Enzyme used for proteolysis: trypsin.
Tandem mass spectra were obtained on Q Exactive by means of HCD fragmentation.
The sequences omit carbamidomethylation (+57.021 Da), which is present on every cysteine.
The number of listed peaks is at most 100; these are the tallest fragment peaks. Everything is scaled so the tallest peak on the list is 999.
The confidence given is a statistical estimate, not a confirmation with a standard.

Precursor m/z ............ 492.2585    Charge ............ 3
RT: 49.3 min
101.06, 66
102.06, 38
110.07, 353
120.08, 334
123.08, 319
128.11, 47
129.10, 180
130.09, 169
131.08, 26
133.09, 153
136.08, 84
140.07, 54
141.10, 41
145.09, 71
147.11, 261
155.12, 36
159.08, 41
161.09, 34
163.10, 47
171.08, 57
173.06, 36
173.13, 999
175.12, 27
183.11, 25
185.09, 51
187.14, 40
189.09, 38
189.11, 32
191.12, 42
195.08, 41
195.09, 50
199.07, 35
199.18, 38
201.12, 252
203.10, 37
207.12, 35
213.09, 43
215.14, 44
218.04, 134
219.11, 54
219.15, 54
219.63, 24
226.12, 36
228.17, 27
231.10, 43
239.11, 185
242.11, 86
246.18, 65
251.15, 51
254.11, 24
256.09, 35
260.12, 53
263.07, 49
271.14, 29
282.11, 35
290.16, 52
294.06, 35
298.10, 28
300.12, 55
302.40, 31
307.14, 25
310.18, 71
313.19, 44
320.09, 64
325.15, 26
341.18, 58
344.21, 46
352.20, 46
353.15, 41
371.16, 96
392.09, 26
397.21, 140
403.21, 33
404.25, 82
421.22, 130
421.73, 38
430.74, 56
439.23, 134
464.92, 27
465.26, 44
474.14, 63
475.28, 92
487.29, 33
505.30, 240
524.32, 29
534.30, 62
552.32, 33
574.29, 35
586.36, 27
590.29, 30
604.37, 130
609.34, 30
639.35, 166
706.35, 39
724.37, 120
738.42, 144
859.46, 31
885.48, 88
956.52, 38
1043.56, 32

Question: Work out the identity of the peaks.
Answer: 147.11: y1 +K, 246.18: y2 +V, 404.25: y4 +GT, 505.30: y5 +T, 604.37: y6 +V, 239.11: b2 +HT, 352.20: b3 +L, 439.23: b4 +S, 552.32: b5 +I, 609.34: b6 +G, 724.37: b7 +D, 129.10: y1-18, 130.09: y1-17, 228.17: y2-18, 487.29: y5-18, 586.36: y6-18, 859.46: y9-64, 421.22: b4-18, 534.30: b5-18, 706.35: b7-18, 524.32: a5, 242.11: int TGT-18, 260.12: int TGT, 320.09: int GDM(+15.99), 110.07: imm. H

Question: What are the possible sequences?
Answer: HTLSIGDM(+15.99)VTGTVK
ID confidence: very strong

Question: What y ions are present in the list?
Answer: y1, y2, y4, y5 and y6.